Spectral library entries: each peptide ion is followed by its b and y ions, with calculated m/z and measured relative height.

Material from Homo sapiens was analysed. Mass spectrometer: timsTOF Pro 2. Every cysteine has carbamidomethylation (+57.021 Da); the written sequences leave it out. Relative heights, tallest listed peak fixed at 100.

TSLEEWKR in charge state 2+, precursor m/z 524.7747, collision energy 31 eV
302.171 39 b(3)
303.214 100 y(2)
618.336 99 y(4)
747.378 70 y(5)
860.462 49 y(6)
947.495 66 y(7)

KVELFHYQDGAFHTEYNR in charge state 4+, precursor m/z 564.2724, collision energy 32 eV
309.186 10 b(5)²⁺
410.191 25 y(6)²⁺
452.225 88 y(3)
523.277 16 b(8)²⁺
581.268 40 y(4)
609.301 28 b(10)²⁺
617.366 16 b(5)
682.315 100 y(5)
750.829 29 y(12)²⁺
754.425 25 b(6)
819.358 62 y(13)²⁺
819.374 23 y(6)
917.488 40 b(7)
966.443 32 y(7)
1037.480 24 y(8)
1040.482 45 b(17)²⁺
1209.528 10 y(10)
1288.632 29 b(11)
1337.587 27 y(11)
1637.709 15 y(13)

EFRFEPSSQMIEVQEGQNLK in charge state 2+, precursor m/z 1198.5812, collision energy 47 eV
433.219 68 b(3)
559.320 26 y(5)
688.362 42 y(6)
709.330 20 b(5)
1239.546 42 b(10)
1580.741 44 b(13)
1590.779 100 y(14)

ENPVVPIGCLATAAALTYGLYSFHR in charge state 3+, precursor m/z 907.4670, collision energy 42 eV
244.093 40 b(2)
341.146 58 b(3)
440.214 100 b(4)
440.227 59 y(7)²⁺
459.246 39 y(3)
539.282 15 b(5)
546.278 8 y(4)
572.283 16 y(9)²⁺
628.825 12 y(10)²⁺
699.862 13 y(12)²⁺
709.342 13 y(5)
749.419 6 b(7)
822.426 25 y(6)
879.447 42 y(7)
957.980 40 y(17)²⁺
966.471 12 b(9)
986.491 15 y(18)²⁺
1042.510 6 y(8)
1043.033 56 y(19)²⁺
1091.559 60 y(20)²⁺
1141.094 45 y(21)²⁺
1143.558 29 y(9)
1239.154 19 y(23)²⁺
1256.642 13 y(10)
1327.679 24 y(11)
1398.716 8 y(12)
1469.754 34 y(13)
1570.801 16 y(14)
1577.836 30 b(16)
1641.838 13 y(15)

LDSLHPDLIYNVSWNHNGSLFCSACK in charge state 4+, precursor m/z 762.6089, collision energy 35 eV
307.143 47 y(2)
313.125 24 y(5)²⁺
316.150 26 b(3)
378.181 58 y(3)
386.659 44 y(6)²⁺
446.232 74 b(8)²⁺
465.213 53 y(4)
515.228 15 y(9)²⁺
566.293 100 b(5)
572.250 40 y(10)²⁺
584.306 56 b(10)²⁺
625.243 37 y(5)
640.779 58 y(11)²⁺
641.327 21 b(11)²⁺
663.346 37 b(6)
690.862 50 b(12)²⁺
697.801 43 y(12)²⁺
772.312 8 y(6)
778.373 28 b(7)
790.840 28 y(13)²⁺
834.356 46 y(14)²⁺
883.891 54 y(15)²⁺
885.396 9 y(7)
891.457 78 b(8)
940.912 46 y(16)²⁺
972.428 24 y(8)
1004.541 76 b(9)
1022.444 49 y(17)²⁺
1029.449 32 y(9)
1038.500 25 b(18)²⁺
1082.016 24 b(19)²⁺
1138.558 10 b(20)²⁺
1143.492 8 y(10)
1167.604 34 b(10)
1241.568 43 y(21)²⁺
1281.647 27 b(11)
1335.624 67 b(23)²⁺
1394.594 38 y(12)
1580.673 24 y(13)

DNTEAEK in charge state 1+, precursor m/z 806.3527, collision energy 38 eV
276.155 76 y(2)
331.125 85 b(3)
347.193 21 y(3)
460.167 29 b(4)
476.235 54 y(4)
531.205 100 b(5)
660.247 44 b(6)
691.326 74 y(6)

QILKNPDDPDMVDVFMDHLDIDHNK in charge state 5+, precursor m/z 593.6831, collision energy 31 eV
513.242 23 y(4)
553.765 50 y(9)²⁺
597.372 26 b(5)
741.351 53 y(6)
799.867 100 y(13)²⁺
809.452 23 b(7)

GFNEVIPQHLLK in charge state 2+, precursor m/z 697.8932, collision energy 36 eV
319.140 39 b(3)
373.281 29 y(3)
448.183 60 b(4)
510.340 16 y(4)
547.251 45 b(5)
638.398 8 y(5)
660.335 8 b(6)
735.451 100 y(6)
757.388 35 b(7)
848.535 33 y(7)
947.604 84 y(8)
1076.646 26 y(9)
1135.589 30 b(10)
1190.689 23 y(10)

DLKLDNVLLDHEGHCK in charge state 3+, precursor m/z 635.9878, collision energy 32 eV
307.143 58 y(2)
384.166 39 y(6)²⁺
441.680 28 y(7)²⁺
444.202 100 y(3)
470.297 29 b(4)
498.222 24 y(8)²⁺
501.224 21 y(4)
554.764 76 y(9)²⁺
585.324 20 b(5)
604.298 10 y(10)²⁺
630.266 53 y(5)
699.367 21 b(6)
718.833 23 y(12)²⁺
767.325 20 y(6)
775.375 14 y(13)²⁺
798.436 60 b(7)
839.422 24 y(14)²⁺
882.352 67 y(7)
911.520 23 b(8)
995.436 24 y(8)
1108.520 12 y(9)
1139.631 9 b(10)
1549.743 47 y(13)

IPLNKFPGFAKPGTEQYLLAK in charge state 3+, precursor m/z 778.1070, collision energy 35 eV
218.150 70 y(2)
324.228 11 b(3)
331.234 62 y(3)
438.271 52 b(4)
560.306 43 y(10)²⁺
566.366 60 b(5)
607.358 29 b(11)²⁺
607.381 24 y(5)
624.353 11 y(11)²⁺
713.434 11 b(6)
735.440 22 y(6)
810.443 50 y(15)²⁺
810.487 21 b(7)
863.470 69 b(16)²⁺
864.483 51 y(7)
883.977 53 y(16)²⁺
945.001 58 b(17)²⁺
1001.543 37 b(18)²⁺
1005.046 13 y(18)²⁺
1022.552 11 y(9)
1058.085 26 b(19)²⁺
1061.588 10 y(19)²⁺
1085.614 25 b(10)
1119.604 100 y(10)
1213.709 82 b(11)
1247.699 40 y(11)

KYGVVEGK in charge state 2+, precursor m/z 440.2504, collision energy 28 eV
204.134 52 y(2)
292.166 24 b(2)
333.177 100 y(3)
432.245 44 y(4)
531.314 19 y(5)
547.324 9 b(5)
588.335 82 y(6)
733.388 8 b(7)
751.398 77 y(7)

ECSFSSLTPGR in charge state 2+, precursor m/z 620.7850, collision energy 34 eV
290.081 35 b(2)
329.193 100 y(3)
377.113 18 b(3)
430.241 46 y(4)
543.325 37 y(5)
630.357 39 y(6)
717.389 69 y(7)
811.329 12 b(7)
864.457 19 y(8)
951.489 30 y(9)
1009.430 35 b(9)
1111.520 14 y(10)

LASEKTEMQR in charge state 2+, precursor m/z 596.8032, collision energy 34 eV
563.261 47 y(4)
630.346 59 b(6)
664.308 47 y(5)
792.403 100 y(6)
1008.478 34 y(8)

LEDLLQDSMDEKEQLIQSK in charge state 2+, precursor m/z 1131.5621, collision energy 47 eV
362.203 100 y(3)
471.245 48 b(4)
588.372 22 y(5)
1217.637 20 y(10)
1417.651 83 b(12)